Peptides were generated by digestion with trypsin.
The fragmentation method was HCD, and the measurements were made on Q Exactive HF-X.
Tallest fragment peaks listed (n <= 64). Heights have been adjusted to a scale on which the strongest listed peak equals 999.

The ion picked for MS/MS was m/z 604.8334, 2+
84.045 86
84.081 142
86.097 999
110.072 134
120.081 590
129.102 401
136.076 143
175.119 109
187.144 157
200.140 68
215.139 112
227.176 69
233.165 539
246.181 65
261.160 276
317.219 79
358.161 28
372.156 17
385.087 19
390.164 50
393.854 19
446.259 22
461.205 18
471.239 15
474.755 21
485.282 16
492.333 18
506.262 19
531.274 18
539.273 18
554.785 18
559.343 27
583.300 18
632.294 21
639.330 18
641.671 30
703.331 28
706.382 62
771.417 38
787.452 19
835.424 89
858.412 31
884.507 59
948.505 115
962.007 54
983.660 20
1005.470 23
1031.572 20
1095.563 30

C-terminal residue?
Valine, symbol V.

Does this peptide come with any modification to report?
Yes, the peptide bears oxidation on M5.

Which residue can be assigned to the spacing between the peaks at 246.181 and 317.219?
Difference 71.038, in line with alanine (A) (residue mass 71.037).

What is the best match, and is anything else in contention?
LFLEM[Oxidation]LEAKV
Assignment confidence: very strong, 99%
Not ruled out: -

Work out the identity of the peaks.
immonium L/I 86.097
immonium F 120.081
a_2 233.165
b_2 261.160
immonium K-NH3 84.081
y_8 948.505
y_7 835.424
immonium E-H2O 84.045
y_3 317.219
internal AK 200.140
y_2 246.181
y_6 706.382
y_8-CH4SO 884.507
y_9 1095.563
y_5 559.343
y_4 446.259
y_8 2+ 474.755
y_9-CH4SO 1031.572
internal M[Oxidation]LEA 461.205
b_4-H2O 485.282

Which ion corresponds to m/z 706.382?
The signal at m/z 706.382 corresponds to y_6, namely the last 6 residues (MLEAKV), charge 1+.

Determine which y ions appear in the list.
y2, y3, y4, y5, y6, y7, y8 and y9.